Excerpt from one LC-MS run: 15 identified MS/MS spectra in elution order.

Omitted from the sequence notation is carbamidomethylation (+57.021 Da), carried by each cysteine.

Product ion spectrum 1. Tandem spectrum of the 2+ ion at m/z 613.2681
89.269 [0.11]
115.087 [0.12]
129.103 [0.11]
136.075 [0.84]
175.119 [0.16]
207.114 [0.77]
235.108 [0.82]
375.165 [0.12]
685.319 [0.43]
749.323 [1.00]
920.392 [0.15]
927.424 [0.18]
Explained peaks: immonium Y (136.075); y1 (175.119); a2 (207.114); b2 (235.108); y6++ (375.165); y6 (749.323); y8 (920.392); y9-CH4SO (927.424)
Best match: YAAGNPNEM(ox)SR
Assignment confidence: 0.90

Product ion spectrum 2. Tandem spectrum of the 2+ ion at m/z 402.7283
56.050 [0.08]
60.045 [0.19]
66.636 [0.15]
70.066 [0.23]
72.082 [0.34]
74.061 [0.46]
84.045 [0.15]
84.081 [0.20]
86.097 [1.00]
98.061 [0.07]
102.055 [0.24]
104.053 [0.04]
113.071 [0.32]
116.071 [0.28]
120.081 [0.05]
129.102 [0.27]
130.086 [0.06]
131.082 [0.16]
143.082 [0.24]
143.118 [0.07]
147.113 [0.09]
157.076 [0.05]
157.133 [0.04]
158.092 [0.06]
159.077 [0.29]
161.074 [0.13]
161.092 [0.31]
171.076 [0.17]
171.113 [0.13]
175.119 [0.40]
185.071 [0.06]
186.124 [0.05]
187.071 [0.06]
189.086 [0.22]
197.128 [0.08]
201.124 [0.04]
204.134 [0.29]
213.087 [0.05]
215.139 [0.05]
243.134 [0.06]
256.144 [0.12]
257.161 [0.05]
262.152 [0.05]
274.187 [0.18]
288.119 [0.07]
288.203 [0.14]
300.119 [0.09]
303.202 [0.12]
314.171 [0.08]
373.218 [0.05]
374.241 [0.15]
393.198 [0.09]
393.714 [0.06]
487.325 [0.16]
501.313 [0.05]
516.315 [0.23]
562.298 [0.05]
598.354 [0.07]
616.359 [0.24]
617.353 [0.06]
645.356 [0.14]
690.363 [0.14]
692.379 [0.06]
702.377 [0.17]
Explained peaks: a1 (60.045); immonium V (72.082); immonium T (74.061); immonium E-H2O (84.045); immonium K-NH3 (84.081); immonium L/I (86.097); immonium E (102.055); y1-H2O (129.102); y1-NH3 (130.086); y1 (147.113); a2 (161.092); b2-H2O (171.076); y2-H2O (186.124); b2 (189.086); y2 (204.134); b3-H2O (300.119); y3 (303.202); internal ELA (314.171); y4 (374.241); y5 (487.325); y6-H2O (598.354); y6 (616.359)
Best match: STELAVGK
Assignment confidence: 0.99

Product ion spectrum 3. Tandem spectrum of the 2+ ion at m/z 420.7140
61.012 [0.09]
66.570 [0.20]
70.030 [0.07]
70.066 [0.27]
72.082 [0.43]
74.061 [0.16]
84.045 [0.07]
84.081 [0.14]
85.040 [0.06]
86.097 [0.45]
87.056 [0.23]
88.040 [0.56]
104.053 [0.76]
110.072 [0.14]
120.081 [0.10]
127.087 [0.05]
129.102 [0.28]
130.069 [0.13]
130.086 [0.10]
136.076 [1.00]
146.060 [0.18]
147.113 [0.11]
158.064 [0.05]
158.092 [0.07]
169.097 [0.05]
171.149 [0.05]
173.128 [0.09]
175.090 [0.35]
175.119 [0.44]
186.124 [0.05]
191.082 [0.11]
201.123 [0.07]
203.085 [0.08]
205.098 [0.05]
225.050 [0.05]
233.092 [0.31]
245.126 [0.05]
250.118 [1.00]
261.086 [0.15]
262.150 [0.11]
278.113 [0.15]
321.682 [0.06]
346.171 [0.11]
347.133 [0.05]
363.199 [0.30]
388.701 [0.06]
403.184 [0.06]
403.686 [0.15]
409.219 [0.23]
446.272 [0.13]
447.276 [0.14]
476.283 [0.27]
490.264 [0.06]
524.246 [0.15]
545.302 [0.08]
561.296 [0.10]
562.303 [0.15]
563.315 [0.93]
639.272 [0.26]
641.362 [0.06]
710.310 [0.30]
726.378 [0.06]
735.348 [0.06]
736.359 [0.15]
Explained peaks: immonium T (74.061); immonium L/I (86.097); a1 (87.056); immonium Y (136.076); y1-NH3 (158.092); internal SI-CO (173.128); y1 (175.119); internal SI (201.123); y2-NH3 (245.126); a2 (250.118); b2-NH3 (261.086); y2 (262.150); b2 (278.113); y3-NH3 (346.171); b3-H2O (347.133); y3 (363.199); y4 (476.283); y5-H2O (545.302); y5 (563.315); y6 (726.378)
Best match: NYSITSR
Assignment confidence: 0.99
Likely also present: MADDSFR (2+, m/z 421.18): b2 (203.085); y3 (409.219); y4 (524.246); y5 (639.272); y6 (710.310)

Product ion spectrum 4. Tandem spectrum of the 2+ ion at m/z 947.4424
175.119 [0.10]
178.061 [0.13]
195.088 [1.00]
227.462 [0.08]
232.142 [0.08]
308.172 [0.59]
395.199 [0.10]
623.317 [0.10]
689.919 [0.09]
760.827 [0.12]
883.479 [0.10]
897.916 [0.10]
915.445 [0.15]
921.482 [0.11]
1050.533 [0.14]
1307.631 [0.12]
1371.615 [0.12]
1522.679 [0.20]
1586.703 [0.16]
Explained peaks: y1 (175.119); b2 (195.088); b3 (308.172); b4 (395.199); y5 (623.317); precursor-CH4SO++ (915.445); y8-CH4SO (921.482); y11 (1371.615); y13 (1586.703)
Best match: GHLSQEQEAQYLTSM(ox)R
Assignment confidence: 0.90

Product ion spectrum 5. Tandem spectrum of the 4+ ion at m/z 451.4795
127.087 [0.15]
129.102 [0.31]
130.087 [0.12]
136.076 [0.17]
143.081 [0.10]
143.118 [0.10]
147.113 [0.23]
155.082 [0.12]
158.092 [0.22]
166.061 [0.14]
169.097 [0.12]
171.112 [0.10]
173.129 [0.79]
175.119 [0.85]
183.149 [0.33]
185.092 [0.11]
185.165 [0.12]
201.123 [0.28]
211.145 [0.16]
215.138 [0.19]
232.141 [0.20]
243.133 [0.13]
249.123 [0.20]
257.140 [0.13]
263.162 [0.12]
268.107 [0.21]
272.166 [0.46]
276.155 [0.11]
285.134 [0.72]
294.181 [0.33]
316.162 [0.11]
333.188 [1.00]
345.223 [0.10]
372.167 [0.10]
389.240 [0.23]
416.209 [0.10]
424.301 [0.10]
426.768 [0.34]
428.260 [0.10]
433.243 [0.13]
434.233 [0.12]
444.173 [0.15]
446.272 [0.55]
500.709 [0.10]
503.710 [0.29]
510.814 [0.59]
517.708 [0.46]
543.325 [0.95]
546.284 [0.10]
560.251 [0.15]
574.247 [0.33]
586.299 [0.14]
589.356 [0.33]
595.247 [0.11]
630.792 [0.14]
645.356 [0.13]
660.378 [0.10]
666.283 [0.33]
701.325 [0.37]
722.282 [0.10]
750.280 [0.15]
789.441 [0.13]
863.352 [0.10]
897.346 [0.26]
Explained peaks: y1-NH3 (158.092); y1 (175.119); internal LP-CO (183.149); internal LP (211.145); internal LT (215.138); y2 (232.141); a2 (257.140); y5-H2O++ (263.162); y5++ (272.166); b2 (285.134); y3-NH3 (316.162); y3 (333.188); b3 (372.167); y4-H2O (428.260); y11+++ (434.233); y4 (446.272); b8++ (517.708); y5 (543.325); b9++ (574.247); b10++ (630.792); b7 (897.346)
Best match: FHSMCPHHLLPLTGR
Assignment confidence: 0.99
Likely also present: GVHDADAVSILEK (3+, m/z 451.91): y1 (147.113); y2 (276.155); y3 (389.240); y5 (589.356); b6 (595.247); b7 (666.283)

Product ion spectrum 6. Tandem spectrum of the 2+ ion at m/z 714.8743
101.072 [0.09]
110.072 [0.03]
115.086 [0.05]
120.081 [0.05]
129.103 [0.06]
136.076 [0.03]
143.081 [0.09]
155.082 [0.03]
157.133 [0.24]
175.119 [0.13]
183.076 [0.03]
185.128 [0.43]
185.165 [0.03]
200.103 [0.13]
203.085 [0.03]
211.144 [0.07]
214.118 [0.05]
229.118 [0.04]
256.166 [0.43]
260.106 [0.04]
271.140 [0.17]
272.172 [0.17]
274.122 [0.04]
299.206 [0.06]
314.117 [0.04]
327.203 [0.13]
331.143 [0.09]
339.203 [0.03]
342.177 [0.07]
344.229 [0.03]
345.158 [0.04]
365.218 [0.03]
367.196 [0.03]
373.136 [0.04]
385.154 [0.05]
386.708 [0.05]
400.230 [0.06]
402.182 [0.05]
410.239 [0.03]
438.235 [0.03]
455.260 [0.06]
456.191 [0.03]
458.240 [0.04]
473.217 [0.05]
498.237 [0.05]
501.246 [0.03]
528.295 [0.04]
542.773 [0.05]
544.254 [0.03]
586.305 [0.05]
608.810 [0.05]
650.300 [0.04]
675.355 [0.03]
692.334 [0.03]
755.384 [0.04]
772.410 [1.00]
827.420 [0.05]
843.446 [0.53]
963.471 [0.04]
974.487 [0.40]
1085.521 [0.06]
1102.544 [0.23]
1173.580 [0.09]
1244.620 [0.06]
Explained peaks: immonium Q (101.072); internal AA-CO (115.086); immonium F (120.081); internal AA (143.081); a2 (157.133); y1 (175.119); b2 (185.128); internal AQ (200.103); internal MA (203.085); b3 (256.166); internal QM (260.106); internal AAQ (271.140); y2 (272.172); a4 (299.206); b4 (327.203); internal AQM (331.143); y6++ (386.708); y3 (400.230); internal AAQM (402.182); b5-NH3 (438.235); b5 (455.260); internal PFQQ (501.246); b6 (586.305); y5 (675.355); y6-NH3 (755.384); y6 (772.410); y7 (843.446); y8 (974.487); y9-NH3 (1085.521); y9 (1102.544); y10 (1173.580); y11 (1244.620)
Best match: ALAAQMAPFQQPR
Assignment confidence: 0.99

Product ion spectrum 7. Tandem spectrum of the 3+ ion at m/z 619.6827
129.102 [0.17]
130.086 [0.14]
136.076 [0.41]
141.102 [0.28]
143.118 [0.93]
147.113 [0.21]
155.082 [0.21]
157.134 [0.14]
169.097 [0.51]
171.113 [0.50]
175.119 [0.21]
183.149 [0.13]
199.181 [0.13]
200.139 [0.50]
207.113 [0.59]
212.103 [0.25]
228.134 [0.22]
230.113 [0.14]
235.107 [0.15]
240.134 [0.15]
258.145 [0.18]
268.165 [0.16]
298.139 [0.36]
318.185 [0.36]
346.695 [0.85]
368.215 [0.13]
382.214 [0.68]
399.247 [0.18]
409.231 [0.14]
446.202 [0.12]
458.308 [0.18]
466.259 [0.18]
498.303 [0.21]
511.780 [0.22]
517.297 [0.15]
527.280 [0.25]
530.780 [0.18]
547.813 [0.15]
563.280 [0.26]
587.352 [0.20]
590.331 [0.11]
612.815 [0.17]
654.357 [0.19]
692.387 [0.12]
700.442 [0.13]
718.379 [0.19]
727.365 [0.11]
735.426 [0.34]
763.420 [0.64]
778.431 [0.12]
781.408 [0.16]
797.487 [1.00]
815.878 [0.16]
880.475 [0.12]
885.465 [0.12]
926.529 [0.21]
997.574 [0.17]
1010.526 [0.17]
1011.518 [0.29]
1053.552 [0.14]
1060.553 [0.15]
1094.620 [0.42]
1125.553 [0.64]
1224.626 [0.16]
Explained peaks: y1 (175.119); internal APA (240.134); internal PAE (298.139); b5++ (318.185); b6++ (346.695); b7++ (382.214); y7++ (399.247); y4 (458.308); b9++ (466.259); b4 (498.303); b10++ (530.780); y10++ (547.813); y5 (587.352); b6 (692.387); y6 (700.442); a7 (735.426); b7 (763.420); y7 (797.487); y8 (926.529); y9 (997.574); b10 (1060.553); y10 (1094.620)
Best match: RVIEHGAPAEPLEAVLR
Assignment confidence: 0.99
Likely also present: AVSFGTAVDGALDHGEALK (3+, m/z 619.98): y1 (147.113); b2 (171.113); b3 (258.145); y5 (517.297); b6 (563.280); y6 (654.357); y10 (1010.526); y11 (1125.553); y12 (1224.626)

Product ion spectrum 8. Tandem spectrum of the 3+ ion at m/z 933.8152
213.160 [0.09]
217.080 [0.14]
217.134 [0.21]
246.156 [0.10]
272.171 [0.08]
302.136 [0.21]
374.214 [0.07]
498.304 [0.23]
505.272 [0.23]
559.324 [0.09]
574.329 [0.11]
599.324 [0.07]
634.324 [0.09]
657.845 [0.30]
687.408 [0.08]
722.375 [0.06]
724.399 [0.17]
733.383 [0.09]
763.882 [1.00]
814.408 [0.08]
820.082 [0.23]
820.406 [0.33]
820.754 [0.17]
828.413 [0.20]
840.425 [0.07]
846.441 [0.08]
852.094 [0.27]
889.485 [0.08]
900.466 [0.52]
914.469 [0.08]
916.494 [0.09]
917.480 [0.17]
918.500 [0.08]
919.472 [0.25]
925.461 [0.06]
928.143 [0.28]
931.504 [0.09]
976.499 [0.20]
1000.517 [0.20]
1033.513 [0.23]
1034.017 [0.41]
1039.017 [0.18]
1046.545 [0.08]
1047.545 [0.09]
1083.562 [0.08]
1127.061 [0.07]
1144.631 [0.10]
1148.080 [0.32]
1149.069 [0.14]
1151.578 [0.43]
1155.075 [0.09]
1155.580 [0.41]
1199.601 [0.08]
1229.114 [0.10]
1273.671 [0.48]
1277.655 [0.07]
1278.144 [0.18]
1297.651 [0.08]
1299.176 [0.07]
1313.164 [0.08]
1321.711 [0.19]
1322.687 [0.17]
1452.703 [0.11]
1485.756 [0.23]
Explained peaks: b2 (213.160); y2 (246.156); b4 (498.304); y5 (505.272); y6 (634.324); b11++ (657.845); b6 (724.399); y7 (733.383); b13++ (763.882); y22+++ (820.082); b14++ (828.413); y17++ (900.466); precursor-NH3+++ (928.143); b8 (1000.517); b18++ (1034.017); b19++ (1083.562); y11 (1144.631); b20++ (1148.080); y21++ (1151.578); y12 (1273.671); b23++ (1277.655); b11-NH3 (1297.651); b24++ (1313.164); y14 (1485.756)
Best match: VLERPEFEGTRPDELNALVETSAAR
Assignment confidence: 0.99

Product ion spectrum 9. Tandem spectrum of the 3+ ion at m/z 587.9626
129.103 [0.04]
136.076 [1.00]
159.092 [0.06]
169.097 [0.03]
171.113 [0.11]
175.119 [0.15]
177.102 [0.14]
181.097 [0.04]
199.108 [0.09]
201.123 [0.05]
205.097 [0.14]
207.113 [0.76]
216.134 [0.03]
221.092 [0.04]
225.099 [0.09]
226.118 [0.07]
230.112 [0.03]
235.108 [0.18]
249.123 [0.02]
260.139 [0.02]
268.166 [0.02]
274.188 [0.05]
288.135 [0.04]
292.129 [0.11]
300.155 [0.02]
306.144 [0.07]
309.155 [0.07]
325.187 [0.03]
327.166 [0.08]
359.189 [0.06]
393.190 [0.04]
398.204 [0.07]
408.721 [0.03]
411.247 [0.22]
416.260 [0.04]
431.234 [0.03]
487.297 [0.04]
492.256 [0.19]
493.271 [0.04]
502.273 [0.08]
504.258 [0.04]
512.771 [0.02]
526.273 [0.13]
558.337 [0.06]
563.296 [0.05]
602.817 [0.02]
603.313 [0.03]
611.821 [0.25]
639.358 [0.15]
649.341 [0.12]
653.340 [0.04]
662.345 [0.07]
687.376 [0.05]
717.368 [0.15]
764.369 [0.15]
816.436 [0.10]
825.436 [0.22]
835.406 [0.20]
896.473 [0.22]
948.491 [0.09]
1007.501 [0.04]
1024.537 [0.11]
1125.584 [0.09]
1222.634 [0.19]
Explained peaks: immonium Y (136.076); immonium W (159.092); internal TP-CO (171.113); y1 (175.119); internal GF-CO (177.102); internal TP-H2O (181.097); internal TP (199.108); internal GF (205.097); a2 (207.113); internal YG (221.092); internal TQ (230.112); b2 (235.108); internal FT (249.123); y2 (274.188); internal GFT-H2O (288.135); b3 (292.129); internal TPT (300.155); internal GFT (306.144); internal PTQ-H2O (309.155); internal PTQ (327.166); internal PTQA (398.204); y3 (411.247); y8-NH3++ (504.258); y8++ (512.771); y4 (526.273); y9++ (563.296); y10-H2O++ (602.817); y10-NH3++ (603.313); y10++ (611.821); y5 (639.358); y11-H2O++ (653.340); y11++ (662.345); y6 (825.436); y7 (896.473); y8-NH3 (1007.501); y8 (1024.537); y9 (1125.584); y10 (1222.634)
Best match: AYGFTPTQAWLDHVR
Assignment confidence: 0.99
Likely also present: SHPAVPQVLADFAQQR (3+, m/z 588.64): b2 (225.099); b4 (393.190); y3 (431.234); b5 (492.256); y4 (502.273); y5 (649.341); b7 (717.368); y6 (764.369); b8 (816.436); y7 (835.406); y8 (948.491)

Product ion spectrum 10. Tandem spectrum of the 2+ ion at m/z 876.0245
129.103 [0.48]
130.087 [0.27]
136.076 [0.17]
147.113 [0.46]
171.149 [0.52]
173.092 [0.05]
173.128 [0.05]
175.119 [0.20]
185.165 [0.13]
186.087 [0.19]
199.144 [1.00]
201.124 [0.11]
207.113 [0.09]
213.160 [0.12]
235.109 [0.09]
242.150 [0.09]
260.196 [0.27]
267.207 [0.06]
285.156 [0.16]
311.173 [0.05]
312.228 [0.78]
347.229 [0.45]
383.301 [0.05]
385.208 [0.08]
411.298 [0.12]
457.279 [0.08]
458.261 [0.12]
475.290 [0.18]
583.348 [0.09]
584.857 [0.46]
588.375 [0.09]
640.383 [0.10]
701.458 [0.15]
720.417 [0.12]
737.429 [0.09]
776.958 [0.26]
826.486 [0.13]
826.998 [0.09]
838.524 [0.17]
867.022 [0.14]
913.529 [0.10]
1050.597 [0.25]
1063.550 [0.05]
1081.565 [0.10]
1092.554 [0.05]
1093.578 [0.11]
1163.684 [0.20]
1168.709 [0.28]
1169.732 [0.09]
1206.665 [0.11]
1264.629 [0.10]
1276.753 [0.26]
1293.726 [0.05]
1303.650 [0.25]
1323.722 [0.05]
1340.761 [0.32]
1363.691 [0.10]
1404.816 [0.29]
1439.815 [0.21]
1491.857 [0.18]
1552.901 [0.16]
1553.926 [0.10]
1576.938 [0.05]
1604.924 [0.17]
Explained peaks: y1-H2O (129.103); y1-NH3 (130.087); y1 (147.113); a2 (171.149); internal SL-CO (173.128); internal VL-CO (185.165); b2 (199.144); internal SL (201.124); internal VL (213.160); internal IQ (242.150); y2 (260.196); b3 (312.228); y3 (347.229); a4 (383.301); internal LVGD (385.208); b4 (411.298); y8++ (457.279); y4-NH3 (458.261); y4 (475.290); b6 (583.348); y10++ (584.857); y5 (588.375); y6 (701.458); y13++ (720.417); b14-H2O++ (737.429); y14++ (776.958); y15++ (826.486); b8 (838.524); precursor-H2O++ (867.022); y8 (913.529); b10 (1050.597); b11 (1163.684); y10 (1168.709); b12 (1276.753); y12-NH3 (1323.722); y12 (1340.761); b13 (1404.816); y13 (1439.815); b14 (1491.857); y14 (1552.901); a15 (1576.938); b15 (1604.924)
Best match: VVLVGDVRPDIIQSLK
Assignment confidence: 0.99

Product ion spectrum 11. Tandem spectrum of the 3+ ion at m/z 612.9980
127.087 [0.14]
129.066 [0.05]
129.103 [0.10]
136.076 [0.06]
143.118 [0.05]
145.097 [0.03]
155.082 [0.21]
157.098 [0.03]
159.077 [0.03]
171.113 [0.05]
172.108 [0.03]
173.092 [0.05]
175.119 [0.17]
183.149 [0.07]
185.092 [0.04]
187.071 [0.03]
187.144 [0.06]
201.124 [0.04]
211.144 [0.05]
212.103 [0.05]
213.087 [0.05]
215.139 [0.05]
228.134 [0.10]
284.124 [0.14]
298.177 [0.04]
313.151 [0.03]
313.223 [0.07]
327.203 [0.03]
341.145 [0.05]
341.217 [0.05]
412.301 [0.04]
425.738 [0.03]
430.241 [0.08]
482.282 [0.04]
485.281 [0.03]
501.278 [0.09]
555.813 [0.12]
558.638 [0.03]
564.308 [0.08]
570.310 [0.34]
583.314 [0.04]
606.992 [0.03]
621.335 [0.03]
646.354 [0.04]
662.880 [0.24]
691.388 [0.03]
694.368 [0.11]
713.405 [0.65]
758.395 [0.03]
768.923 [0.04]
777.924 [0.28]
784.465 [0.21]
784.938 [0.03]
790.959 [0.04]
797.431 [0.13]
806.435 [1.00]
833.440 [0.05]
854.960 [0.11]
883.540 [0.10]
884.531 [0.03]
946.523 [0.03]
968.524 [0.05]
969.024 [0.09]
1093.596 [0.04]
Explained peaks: internal GP-CO (127.087); b2 (129.066); internal GP (155.082); internal GE-CO (159.077); y1 (175.119); internal GE (187.071); internal TL-CO (187.144); internal GPG (212.103); internal TL (215.139); internal PGE (284.124); internal GPGE (341.145); y7++ (425.738); y8++ (482.282); y9++ (555.813); y15+++ (570.310); precursor-H2O+++ (606.992); y11++ (662.880); y6 (694.368); y12++ (713.405); b15++ (758.395); y13-H2O++ (768.923); y13++ (777.924); y14-H2O++ (797.431); y14++ (806.435); y7-NH3 (833.440); y15++ (854.960); y8-NH3 (946.523); y9-NH3 (1093.596)
Best match: AGPGETTLFIRPGFAFR
Assignment confidence: 0.99
Likely also present: GLGLVAVLAPGTR (2+, m/z 612.38): b2 (171.113); b3 (228.134); b4 (341.217); y4 (430.241); y5 (501.278); y8 (784.465); y9 (883.540)

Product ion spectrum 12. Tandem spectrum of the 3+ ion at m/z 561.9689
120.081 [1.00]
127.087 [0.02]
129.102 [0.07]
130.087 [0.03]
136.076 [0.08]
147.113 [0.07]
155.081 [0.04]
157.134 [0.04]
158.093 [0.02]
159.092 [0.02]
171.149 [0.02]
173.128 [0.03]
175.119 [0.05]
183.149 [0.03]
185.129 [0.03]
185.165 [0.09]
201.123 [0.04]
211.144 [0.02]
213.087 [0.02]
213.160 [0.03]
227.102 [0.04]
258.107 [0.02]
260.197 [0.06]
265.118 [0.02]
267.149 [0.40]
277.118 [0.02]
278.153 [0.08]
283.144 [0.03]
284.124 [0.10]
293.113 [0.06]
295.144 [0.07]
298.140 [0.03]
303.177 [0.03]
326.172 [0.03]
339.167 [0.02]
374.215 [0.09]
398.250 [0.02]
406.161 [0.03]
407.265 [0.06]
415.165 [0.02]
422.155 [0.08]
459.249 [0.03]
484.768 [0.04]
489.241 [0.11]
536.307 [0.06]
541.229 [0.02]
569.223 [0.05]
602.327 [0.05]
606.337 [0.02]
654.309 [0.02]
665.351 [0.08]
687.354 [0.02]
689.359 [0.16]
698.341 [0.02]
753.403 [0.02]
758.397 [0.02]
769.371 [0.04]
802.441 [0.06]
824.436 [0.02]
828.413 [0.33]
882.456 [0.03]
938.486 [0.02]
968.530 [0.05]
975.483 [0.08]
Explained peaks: y1-NH3 (158.093); y1 (175.119); a2 (185.165); b2 (213.160); y3 (303.177); y4 (374.215); y5 (489.241); y6 (602.327); y7 (689.359); b7 (698.341); b8 (769.371); y8 (802.441); b9 (882.456)
Best match: LVGDSPEALLSLDAAGR
Assignment confidence: 0.99
Likely also present: FFYEEFLK (2+, m/z 561.78): y1 (147.113); y2 (260.197); b2 (295.144); y3 (407.265); y4 (536.307); y5 (665.351); y6 (828.413); y7 (975.483)

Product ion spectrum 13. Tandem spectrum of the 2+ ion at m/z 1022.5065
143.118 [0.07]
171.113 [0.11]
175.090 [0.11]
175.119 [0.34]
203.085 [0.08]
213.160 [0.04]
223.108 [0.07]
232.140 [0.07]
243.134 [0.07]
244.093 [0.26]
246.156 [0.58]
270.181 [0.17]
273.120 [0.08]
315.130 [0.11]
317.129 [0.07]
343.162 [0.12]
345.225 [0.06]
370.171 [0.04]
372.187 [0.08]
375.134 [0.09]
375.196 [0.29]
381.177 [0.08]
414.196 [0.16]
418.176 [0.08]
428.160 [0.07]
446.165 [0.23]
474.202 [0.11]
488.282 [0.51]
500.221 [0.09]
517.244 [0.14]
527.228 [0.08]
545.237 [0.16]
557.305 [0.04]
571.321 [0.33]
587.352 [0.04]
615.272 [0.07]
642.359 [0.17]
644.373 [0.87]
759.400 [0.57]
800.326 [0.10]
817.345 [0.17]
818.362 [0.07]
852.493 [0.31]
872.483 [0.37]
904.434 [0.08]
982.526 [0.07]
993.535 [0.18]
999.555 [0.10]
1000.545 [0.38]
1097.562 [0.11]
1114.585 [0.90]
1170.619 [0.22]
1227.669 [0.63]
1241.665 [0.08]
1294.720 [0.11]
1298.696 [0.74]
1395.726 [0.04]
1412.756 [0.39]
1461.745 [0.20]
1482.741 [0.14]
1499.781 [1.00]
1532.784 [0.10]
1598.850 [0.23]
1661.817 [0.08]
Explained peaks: a2 (175.090); y1 (175.119); b2 (203.085); internal VL (213.160); internal LE (243.134); internal GGE (244.093); y2 (246.156); internal GVL (270.181); internal SNA (273.120); b4 (317.129); internal GGEV (343.162); internal VSNA (372.187); internal MGGE (375.134); y3 (375.196); internal QIDG (414.196); b5-H2O (428.160); y4 (488.282); a6 (517.244); b6-H2O (527.228); b6 (545.237); y5 (587.352); y6 (644.373); y7 (759.400); b9-NH3 (800.326); b9 (817.345); y8 (872.483); y9-H2O (982.526); y9 (1000.545); y10-NH3 (1097.562); y10 (1114.585); y11 (1227.669); y12 (1298.696); y13-NH3 (1395.726); y13 (1412.756); y14 (1499.781); y15 (1598.850)
Best match: AMGGEVSNALNQIDGVLEAR
Assignment confidence: 0.99

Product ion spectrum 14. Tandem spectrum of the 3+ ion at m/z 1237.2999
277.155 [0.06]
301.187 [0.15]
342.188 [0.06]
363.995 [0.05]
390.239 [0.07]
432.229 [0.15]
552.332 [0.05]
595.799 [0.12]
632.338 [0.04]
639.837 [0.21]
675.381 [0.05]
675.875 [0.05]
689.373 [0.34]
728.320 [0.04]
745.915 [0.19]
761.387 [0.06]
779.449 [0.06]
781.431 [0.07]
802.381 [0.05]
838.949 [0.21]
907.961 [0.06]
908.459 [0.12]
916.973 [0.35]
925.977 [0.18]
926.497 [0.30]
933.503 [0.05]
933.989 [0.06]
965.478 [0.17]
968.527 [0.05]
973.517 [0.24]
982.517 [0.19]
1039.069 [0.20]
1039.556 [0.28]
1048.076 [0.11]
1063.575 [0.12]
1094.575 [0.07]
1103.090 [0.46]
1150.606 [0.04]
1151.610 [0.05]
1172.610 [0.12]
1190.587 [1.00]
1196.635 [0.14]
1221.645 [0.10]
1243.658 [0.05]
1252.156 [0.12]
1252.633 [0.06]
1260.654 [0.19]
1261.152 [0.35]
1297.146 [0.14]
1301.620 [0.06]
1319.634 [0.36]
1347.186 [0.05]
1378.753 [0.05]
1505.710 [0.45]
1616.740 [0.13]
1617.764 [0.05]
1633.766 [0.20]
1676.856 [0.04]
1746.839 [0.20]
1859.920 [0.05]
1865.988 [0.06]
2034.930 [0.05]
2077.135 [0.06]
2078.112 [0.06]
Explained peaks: y3 (301.187); b4 (342.188); y4 (432.229); b6 (552.332); y11++ (595.799); y6 (632.338); b14++ (639.837); b15++ (689.373); b16++ (745.915); y7 (761.387); b9 (779.449); b17++ (781.431); b18++ (838.949); y8 (908.459); b20-H2O++ (916.973); b20++ (925.977); y9 (965.478); b21-H2O++ (973.517); b21++ (982.517); b22++ (1039.069); b11 (1063.575); b23-NH3++ (1094.575); b23++ (1103.090); b12 (1150.606); b12 iso1 (1151.610); y11 (1190.587); b13 (1221.645); b25-NH3++ (1252.156); b25++ (1260.654); b25++ iso1 (1261.152); y12-H2O (1301.620); y12 (1319.634); y13 (1505.710); y14-NH3 (1616.740); y14 (1633.766); y15 (1746.839); y16 (1859.920); b22 (2077.135)
Best match: RGGAPLGGIFHSAGVLADSSLLQWEPQGFETVMGPK
Assignment confidence: 0.99

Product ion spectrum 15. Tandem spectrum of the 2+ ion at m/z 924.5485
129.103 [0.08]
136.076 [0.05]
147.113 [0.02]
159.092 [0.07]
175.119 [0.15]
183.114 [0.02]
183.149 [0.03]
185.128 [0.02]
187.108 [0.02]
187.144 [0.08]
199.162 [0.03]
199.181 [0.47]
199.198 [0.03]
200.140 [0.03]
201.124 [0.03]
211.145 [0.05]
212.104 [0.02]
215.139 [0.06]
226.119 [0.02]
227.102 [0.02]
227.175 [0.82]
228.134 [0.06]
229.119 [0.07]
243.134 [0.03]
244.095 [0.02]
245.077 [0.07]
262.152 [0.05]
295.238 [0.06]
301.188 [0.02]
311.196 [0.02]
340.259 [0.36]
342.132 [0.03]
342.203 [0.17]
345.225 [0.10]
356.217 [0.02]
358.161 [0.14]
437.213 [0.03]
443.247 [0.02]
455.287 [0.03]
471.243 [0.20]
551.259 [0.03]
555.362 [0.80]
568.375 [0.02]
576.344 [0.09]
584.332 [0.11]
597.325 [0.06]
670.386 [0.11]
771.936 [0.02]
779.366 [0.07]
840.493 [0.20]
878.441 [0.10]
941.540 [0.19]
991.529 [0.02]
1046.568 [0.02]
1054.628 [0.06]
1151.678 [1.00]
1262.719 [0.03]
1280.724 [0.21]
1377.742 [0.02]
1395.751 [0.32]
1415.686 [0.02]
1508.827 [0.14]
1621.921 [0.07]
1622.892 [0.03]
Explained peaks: y1 (175.119); internal PL-CO (183.149); internal LT-CO (187.144); a2 (199.181); internal LD-CO (201.124); internal PL (211.145); internal LT (215.139); internal EP (227.102); b2 (227.175); internal LD (229.119); internal DE (245.077); b3 (340.259); internal DEP (342.132); internal LLD (342.203); y3 (345.225); internal LDE (358.161); internal ILLD (455.287); internal LLDE (471.243); y5 (555.362); b5 (568.375); y11++ (576.344); internal PLTGLD (597.325); y6 (670.386); y8 (840.493); y9 (941.540); y10 (1054.628); y11 (1151.678); y12-H2O (1262.719); y12 (1280.724); y13-H2O (1377.742); y13 (1395.751); y14 (1508.827); y15 (1621.921)
Best match: LILLDEPLTGLDPIGIR
Assignment confidence: 0.99

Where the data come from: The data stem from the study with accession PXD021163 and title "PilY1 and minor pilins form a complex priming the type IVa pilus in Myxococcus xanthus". Sample from Myxococcus xanthus DK 1622. Recorded for this sample: strain: DK1622 derivative. For digestion, trypsin was used. Tandem mass spectra were obtained on Q Exactive.